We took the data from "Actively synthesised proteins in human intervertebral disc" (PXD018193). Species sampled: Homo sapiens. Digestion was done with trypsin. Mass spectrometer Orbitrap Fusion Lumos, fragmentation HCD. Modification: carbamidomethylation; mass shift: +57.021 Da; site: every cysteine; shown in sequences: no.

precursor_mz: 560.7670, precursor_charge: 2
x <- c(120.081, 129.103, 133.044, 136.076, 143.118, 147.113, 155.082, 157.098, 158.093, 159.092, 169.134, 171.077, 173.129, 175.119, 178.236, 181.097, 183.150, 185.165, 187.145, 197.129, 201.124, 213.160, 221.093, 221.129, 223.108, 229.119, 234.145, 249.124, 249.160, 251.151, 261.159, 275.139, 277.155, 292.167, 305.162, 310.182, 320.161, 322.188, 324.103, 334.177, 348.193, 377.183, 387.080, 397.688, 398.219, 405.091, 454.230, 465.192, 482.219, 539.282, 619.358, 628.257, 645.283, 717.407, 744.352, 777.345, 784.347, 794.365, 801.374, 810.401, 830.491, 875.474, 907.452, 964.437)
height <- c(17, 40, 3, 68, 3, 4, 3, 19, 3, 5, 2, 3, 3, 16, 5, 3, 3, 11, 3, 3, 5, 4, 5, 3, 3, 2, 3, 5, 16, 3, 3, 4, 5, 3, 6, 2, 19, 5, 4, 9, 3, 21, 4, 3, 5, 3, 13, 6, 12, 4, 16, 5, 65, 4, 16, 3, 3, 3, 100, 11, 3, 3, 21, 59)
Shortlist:
  [Carbamyl]-LYGVYCFR - fairly high, 90%
Modified residues: carbamylation on the N-terminus
Error: +2.0 ppm
Bonds covered: 7 of 7
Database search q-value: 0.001
Observed mass: 1119.519 Da
Fragment matches: 120.081 (imm. F) | 129.103 (a1) | 133.044 (imm. C(cam)) | 136.076 (imm. Y) | 157.098 (b1) | 158.093 (y1-NH3) | 175.119 (y1) | 221.093 (internal YG) | 292.167 (a2) | 305.162 (y2-NH3) | 320.161 (b2) | 322.188 (y2) | 324.103 (internal YC) | 377.183 (b3) | 465.192 (y3-NH3) | 482.219 (y3) | 628.257 (y4-NH3) | 645.283 (y4) | 744.352 (y5) | 784.347 (y6-NH3) | 801.374 (y6) | 964.437 (y7)